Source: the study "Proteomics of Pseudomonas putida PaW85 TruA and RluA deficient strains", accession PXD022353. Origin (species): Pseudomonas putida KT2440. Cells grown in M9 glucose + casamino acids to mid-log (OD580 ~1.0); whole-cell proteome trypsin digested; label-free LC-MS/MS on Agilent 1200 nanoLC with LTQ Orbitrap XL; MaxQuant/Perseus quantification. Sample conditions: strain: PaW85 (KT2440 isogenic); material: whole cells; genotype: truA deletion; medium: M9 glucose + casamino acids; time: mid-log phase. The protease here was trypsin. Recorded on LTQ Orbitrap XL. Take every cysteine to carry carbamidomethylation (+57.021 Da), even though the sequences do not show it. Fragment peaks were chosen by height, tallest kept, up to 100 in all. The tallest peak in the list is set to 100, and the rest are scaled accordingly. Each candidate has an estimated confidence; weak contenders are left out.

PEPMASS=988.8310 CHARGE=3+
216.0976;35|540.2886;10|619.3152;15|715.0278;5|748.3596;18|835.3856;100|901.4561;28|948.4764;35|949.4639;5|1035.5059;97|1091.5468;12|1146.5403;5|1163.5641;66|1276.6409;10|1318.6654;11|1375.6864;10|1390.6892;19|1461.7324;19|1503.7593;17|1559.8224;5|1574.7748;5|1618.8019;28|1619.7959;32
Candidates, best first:
1) SQLGAVQNRFDSTVANLQSISENSTAAR (strong, 90%)
Modifications: none
Precursor mass error: +0.5 ppm
Matched intensity: 82%
Cleavages seen: 11 of 27
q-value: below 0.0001
Organism: Pseudomonas putida
Order not shown by the fragments: S1-Q2, G4-V14, N23-R28
Explained peaks: {"y8": 835.3856, "y10": 1035.5059, "y11": 1163.5641, "y9": 948.4764, "b2": 216.0976, "b17^2+": 901.4561, "y14": 1461.7324, "y13": 1390.6892, "y7": 748.3596, "b14": 1503.7593, "y6": 619.3152, "y25^2+": 1318.6654, "y12": 1276.6409, "y11-NH3": 1146.5403, "b15": 1574.7748}